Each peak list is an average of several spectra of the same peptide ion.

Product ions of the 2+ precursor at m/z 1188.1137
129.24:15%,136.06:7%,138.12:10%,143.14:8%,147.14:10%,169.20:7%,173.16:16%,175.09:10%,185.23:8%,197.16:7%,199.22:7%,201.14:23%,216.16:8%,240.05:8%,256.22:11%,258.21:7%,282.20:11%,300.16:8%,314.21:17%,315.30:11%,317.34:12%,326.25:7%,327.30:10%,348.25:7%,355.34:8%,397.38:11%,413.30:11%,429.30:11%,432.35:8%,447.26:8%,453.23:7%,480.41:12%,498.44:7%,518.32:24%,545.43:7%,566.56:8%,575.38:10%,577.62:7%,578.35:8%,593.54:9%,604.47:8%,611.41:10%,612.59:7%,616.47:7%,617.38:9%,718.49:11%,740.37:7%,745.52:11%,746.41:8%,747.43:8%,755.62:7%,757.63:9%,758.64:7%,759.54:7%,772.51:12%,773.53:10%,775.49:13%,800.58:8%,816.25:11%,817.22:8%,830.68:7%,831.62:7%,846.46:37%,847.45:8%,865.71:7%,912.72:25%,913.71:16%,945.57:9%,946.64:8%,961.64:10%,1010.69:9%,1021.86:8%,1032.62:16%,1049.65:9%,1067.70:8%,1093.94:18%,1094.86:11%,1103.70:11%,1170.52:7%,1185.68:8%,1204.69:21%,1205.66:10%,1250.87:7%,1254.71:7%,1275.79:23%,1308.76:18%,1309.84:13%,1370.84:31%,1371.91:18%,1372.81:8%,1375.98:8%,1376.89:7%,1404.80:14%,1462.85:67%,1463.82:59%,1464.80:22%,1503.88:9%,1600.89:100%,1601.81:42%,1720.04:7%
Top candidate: SILVNTFPVEATAADAGTVSQQR
Posterior probability: 99%
Matched intensity: 35%
Backbone bonds with an ion: 15 of 22
Order not shown by the fragments: S1-I2, V4-F7, A16-G17, S20-Q22
Peak identities: 173.16: a2; 175.09: y1; 201.14: b2; 314.21: b3; 413.30: b4 or y3-H2O; 518.32: y4; 611.41: b6-NH3; 617.38: y5; 718.49: y6; 747.43: a7; 775.49: y7 or b7; 846.46: y8; 847.45: y8 13C; 961.64: y9; 1032.62: y10; 1103.70: y11; 1204.69: y12; 1205.66: y12 13C; 1254.71: b12-H2O; 1275.79: y13; 1404.80: y14; 1503.88: y15; 1600.89: y16; 1601.81: y16 13C

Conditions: organism=Zea mays. Precursor fragmentation: HCD. Low-resolution MS/MS; allow 0.5 m/z on fragment masses.